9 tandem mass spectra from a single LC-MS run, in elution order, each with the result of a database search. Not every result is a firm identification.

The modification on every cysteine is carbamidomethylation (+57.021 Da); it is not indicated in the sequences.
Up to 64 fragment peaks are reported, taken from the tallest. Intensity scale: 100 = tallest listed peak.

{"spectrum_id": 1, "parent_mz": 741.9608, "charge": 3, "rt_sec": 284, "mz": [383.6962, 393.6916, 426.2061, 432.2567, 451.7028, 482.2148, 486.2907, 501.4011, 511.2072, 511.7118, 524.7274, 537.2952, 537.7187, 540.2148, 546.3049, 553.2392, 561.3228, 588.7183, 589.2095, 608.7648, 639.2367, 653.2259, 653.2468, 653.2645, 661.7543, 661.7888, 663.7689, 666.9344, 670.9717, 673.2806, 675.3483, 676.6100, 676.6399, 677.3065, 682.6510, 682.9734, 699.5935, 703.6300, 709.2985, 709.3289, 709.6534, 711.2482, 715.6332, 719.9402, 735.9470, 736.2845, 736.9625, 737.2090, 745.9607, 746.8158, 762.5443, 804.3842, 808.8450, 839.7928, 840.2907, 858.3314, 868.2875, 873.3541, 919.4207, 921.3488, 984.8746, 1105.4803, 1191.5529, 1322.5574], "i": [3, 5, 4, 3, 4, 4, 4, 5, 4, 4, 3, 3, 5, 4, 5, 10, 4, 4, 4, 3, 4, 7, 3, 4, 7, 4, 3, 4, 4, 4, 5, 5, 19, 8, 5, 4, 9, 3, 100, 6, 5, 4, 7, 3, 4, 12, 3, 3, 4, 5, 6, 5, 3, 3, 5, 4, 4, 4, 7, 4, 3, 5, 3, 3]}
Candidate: no peptide assigned

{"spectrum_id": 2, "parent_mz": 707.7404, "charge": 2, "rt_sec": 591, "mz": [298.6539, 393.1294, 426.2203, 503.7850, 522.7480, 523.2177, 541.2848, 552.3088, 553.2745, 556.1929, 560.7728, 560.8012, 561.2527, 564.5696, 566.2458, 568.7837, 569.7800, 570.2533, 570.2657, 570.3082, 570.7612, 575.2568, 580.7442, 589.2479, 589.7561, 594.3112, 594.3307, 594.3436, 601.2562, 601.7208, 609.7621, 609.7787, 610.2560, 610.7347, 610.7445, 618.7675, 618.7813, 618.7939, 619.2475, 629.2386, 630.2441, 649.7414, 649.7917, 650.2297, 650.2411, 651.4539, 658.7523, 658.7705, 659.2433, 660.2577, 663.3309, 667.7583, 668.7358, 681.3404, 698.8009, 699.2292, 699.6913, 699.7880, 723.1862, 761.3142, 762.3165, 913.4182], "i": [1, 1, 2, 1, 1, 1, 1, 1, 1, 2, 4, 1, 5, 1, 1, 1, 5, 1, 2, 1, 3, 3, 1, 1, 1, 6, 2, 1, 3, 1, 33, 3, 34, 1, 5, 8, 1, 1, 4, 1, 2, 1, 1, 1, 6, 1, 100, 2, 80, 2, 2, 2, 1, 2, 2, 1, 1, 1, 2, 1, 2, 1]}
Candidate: S(+79.97)RS(+79.97)YS(+79.97)PAHNR
Probability: 0.45
Could also be: S(+79.97)RSY(+79.97)S(+79.97)PAHNR, 0.35
Positional isomers that this scan does not fully resolve.
Explained peaks, assuming the first:
393.1294  b3-H3PO4
426.2203  y3
556.1929  b4-H3PO4
575.2568  y9-H3PO4^2
594.3112  y5
658.7523  prec-H3PO4^2
663.3309  y6-H3PO4
699.2292  prec-NH3^2
723.1862  b5-H3PO4
761.3142  y6

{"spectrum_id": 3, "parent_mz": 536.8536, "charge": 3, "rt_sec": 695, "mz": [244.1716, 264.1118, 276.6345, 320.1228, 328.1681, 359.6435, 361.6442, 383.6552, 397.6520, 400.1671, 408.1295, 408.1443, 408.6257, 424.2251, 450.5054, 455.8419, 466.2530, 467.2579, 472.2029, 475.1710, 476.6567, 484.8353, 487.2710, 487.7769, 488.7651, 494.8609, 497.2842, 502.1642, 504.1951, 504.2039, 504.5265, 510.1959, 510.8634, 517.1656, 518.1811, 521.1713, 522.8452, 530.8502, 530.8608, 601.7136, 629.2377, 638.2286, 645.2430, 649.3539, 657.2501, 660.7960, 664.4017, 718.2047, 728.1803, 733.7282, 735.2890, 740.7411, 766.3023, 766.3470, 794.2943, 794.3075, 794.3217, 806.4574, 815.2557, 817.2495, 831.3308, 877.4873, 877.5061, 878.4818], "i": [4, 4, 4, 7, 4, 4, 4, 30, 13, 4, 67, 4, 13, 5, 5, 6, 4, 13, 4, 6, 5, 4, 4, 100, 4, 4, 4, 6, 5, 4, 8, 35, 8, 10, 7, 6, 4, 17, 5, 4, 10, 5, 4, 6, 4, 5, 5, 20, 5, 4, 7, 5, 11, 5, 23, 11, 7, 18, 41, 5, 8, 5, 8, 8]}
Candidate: GAY(+79.97)REHPY(+79.97)GRY(+79.97)
Probability: 0.99
Chemical formula: C62H88N19O26P3
Calculated monoisotopic mass: 1607.5361 Da
Matched intensity: 39%
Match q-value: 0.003
Protein: KH domain-containing, RNA-binding, signal transduction-associated protein 1 (KHDRBS1, Q07666)
Species: Homo sapiens
Stretches of unproven order: G1-A2, Y3-E5, G9-Y11
Explained peaks:
320.1228  b5-H2O^2
397.6520  b6^2
408.1295  y5^2
475.1710  y3
476.6567  y6^2
504.1951  prec-H3PO4^3
504.5265  prec-H3PO4^3 isotope
510.1959  b4-H2O
530.8502  prec-H2O^3
657.2501  b5
718.2047  y4
740.7411  y9^2
766.3023  a6
794.2943  b6
815.2557  y5

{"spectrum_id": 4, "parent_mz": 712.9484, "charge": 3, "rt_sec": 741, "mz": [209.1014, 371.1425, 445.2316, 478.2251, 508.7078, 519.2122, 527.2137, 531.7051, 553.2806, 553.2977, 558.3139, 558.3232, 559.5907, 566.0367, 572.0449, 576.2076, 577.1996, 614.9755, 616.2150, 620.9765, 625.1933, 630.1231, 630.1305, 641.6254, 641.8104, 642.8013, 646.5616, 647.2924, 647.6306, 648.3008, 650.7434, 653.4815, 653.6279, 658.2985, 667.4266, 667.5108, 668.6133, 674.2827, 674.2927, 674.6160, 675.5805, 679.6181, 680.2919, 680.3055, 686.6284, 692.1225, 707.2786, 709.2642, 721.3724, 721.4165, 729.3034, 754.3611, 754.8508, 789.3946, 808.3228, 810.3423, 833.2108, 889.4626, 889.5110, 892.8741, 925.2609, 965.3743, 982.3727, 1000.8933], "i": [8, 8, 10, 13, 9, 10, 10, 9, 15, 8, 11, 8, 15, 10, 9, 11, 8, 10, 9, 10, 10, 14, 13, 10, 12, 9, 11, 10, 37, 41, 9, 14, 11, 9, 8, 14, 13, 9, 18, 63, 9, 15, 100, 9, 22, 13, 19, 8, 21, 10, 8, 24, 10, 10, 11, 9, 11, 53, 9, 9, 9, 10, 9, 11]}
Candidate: HAS(+79.97)SS(+79.97)PES(+79.97)PKPAPAPGSHR
Probability: 0.35
Could also be: HASS(+79.97)S(+79.97)PES(+79.97)PKPAPAPGSHR, 0.15; HAS(+79.97)S(+79.97)SPES(+79.97)PKPAPAPGSHR, 0.10
Positional isomers that this scan does not fully resolve.
Explained peaks, assuming the first:
209.1014  b2
445.2316  y9^2
553.2806  y5
630.1305  b5
680.2919  prec-H3PO4^3
707.2786  prec-NH3^3
721.3724  y7
754.3611  y14^2
889.4626  y9
925.2609  b8-H3PO4

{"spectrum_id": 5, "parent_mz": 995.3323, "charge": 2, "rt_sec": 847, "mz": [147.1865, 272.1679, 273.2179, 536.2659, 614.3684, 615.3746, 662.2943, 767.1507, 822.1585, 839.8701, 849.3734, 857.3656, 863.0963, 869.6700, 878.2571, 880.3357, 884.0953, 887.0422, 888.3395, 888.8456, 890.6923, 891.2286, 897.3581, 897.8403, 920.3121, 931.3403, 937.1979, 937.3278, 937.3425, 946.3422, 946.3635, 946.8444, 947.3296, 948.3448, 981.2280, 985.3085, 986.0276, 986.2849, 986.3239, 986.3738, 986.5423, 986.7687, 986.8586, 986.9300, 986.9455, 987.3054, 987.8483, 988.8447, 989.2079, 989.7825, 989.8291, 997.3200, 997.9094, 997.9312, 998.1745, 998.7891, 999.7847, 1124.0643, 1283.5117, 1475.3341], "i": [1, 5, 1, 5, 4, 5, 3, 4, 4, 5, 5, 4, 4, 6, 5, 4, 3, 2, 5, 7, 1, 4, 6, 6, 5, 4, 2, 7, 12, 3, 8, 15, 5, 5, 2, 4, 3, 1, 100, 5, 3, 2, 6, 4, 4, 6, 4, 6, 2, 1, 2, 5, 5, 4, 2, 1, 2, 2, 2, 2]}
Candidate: unidentified

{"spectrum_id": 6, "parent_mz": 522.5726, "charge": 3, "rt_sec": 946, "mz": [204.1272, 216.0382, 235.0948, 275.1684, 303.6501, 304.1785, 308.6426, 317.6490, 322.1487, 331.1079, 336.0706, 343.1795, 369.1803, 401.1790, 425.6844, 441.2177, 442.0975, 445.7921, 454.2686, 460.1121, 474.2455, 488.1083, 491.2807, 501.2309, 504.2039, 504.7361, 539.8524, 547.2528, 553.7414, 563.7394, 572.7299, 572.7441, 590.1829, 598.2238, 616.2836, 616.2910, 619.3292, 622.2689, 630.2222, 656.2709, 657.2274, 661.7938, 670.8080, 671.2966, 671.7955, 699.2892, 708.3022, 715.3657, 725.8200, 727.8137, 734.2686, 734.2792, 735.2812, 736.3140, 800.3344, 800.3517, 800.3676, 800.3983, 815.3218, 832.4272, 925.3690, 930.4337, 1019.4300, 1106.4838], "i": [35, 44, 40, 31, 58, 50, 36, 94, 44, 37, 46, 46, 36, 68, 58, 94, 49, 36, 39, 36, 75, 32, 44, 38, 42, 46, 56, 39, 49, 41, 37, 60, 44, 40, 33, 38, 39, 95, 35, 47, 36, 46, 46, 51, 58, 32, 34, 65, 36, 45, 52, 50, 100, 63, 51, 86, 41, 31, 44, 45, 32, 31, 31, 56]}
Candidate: PQPHSSVVY(+79.97)SEAGK
Probability: 0.95
Chemical formula: C65H101N18O25P
Calculated monoisotopic mass: 1564.6923 Da
Matched intensity: 32%
Protein: Nuclear receptor corepressor 1 (NCOR1, O75376)
Species: Homo sapiens
Stretches of unproven order: P1-Q2, Y9-E11, A12-K14
Explained peaks:
275.1684  y3
308.6426  b6-H2O^2
317.6490  b6^2
322.1487  int. PHS
442.0975  int. Y(+79.97)SE-H2O
460.1121  int. Y(+79.97)SE
547.2528  b5
553.7414  y10^2
572.7441  b10-H2O^2
616.2836  b6-H2O
622.2689  y11^2
661.7938  y12-H2O^2
670.8080  y12^2
715.3657  b7-H2O
725.8200  y13-H2O^2
734.2792  y6
815.3218  y7-H2O
832.4272  b8
1019.4300  y9
1106.4838  y10

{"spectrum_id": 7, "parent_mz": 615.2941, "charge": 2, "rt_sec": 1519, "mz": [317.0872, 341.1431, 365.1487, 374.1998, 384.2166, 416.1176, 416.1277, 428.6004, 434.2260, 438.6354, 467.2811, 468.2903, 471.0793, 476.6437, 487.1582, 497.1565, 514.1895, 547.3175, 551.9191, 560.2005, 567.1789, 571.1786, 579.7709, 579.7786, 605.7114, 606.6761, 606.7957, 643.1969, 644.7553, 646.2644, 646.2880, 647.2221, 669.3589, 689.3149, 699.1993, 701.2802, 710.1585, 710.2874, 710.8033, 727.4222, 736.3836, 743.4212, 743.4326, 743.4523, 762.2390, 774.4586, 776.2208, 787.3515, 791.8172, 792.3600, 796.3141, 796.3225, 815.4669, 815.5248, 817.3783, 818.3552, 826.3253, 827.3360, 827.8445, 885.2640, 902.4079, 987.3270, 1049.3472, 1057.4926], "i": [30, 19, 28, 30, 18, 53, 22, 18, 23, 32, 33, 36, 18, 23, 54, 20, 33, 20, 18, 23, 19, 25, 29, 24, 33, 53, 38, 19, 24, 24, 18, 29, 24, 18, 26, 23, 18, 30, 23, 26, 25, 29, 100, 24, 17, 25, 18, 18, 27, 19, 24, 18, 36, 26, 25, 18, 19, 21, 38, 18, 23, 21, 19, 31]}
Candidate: ATY(+79.97)APVISAEK
Probability: 0.99
Chemical formula: C52H85N12O20P
Calculated monoisotopic mass: 1228.5741 Da
Matched intensity: 18%
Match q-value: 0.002
Stretches of unproven order: P5-V6, S8-K11
Explained peaks:
416.1176  b3
434.2260  y4
487.1582  b4
547.3175  y5
579.7786  y10^2
743.4326  y7
1057.4926  y9

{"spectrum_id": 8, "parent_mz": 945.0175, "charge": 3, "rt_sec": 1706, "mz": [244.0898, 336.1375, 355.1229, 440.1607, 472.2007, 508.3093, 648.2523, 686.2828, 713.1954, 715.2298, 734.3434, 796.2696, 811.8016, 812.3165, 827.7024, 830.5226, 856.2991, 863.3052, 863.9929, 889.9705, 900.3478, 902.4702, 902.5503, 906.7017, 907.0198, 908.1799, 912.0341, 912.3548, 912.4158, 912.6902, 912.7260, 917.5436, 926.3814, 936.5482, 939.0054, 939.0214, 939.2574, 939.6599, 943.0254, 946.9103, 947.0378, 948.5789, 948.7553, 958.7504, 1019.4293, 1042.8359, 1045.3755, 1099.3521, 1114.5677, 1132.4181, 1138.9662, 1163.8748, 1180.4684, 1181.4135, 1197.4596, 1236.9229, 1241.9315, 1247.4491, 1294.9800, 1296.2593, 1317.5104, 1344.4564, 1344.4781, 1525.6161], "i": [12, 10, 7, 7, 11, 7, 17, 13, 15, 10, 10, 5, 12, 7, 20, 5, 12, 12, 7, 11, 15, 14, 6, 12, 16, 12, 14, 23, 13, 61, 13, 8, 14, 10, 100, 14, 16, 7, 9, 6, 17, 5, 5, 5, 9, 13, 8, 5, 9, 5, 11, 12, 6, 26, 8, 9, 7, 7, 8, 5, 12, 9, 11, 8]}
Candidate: ENVEY(+79.97)IEREES(+79.97)DGEY(+79.97)DEFGRK
Probability: 0.98
Chemical formula: C110H164N29O53P3
Calculated monoisotopic mass: 2832.0242 Da
Matched intensity: 42%
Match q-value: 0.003
Protein: Zinc finger Ran-binding domain-containing protein 2 (ZRANB2, O95218)
Species: Homo sapiens
Stretches of unproven order: E1-N2, V3-E4, I6-E9, G13-D16, F18-K21
Explained peaks:
244.0898  b2
472.2007  b4
648.2523  y10^2
686.2828  b10^2
715.2298  b5
734.3434  y6-NH3
796.2696  y12^2
811.8016  y13-H3PO4^2
912.3548  prec-H3PO4^3
912.6902  prec-H3PO4^3 isotope
939.0054  prec-H2O^3
1099.3521  b16^2
1132.4181  y17-H3PO4^2
1163.8748  b17^2
1180.4684  y9
1181.4135  y17^2
1236.9229  y18-H2O^2
1294.9800  b20-H3PO4^2

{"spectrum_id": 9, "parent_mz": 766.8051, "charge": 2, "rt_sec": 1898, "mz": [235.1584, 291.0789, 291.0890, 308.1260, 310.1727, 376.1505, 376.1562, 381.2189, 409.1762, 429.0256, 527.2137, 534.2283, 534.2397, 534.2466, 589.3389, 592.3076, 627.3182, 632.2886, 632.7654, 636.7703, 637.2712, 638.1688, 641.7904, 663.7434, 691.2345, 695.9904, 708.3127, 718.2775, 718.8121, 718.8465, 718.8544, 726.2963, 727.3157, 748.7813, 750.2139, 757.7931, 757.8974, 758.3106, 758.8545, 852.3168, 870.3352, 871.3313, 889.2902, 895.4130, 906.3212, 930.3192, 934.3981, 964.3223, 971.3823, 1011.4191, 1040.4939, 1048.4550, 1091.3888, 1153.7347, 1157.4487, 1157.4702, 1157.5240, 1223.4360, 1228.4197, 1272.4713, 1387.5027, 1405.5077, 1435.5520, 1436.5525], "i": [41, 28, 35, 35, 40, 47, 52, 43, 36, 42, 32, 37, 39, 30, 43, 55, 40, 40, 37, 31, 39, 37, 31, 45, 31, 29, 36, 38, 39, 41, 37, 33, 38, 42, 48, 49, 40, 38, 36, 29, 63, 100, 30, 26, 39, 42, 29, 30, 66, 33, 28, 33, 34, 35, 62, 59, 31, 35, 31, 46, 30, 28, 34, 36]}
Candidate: PYDWTY(+79.97)TTDYK
Probability: 0.99
Chemical formula: C69H90N13O25P
Calculated monoisotopic mass: 1531.5908 Da
Matched intensity: 23%
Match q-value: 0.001
Protein: TIP41-like protein (TIPRL, O75663)
Species: Homo sapiens
Stretches of unproven order: T7-D9, Y10-K11
Explained peaks:
310.1727  y2
376.1505  b3
718.2775  y10^2
757.7931  prec-H2O^2
852.3168  y6-H2O
870.3352  y6
906.3212  b6
971.3823  y7
1157.4487  y8
1223.4360  b9
1272.4713  y9
1435.5520  y10
1436.5525  y10 isotope

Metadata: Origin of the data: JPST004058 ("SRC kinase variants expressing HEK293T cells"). The material is from Homo sapiens. Conditions of this sample: strain: HEK293T; material: cell lysate; extract: TiO2 phosphopeptide enrichment. The proteins had been digested by trypsin.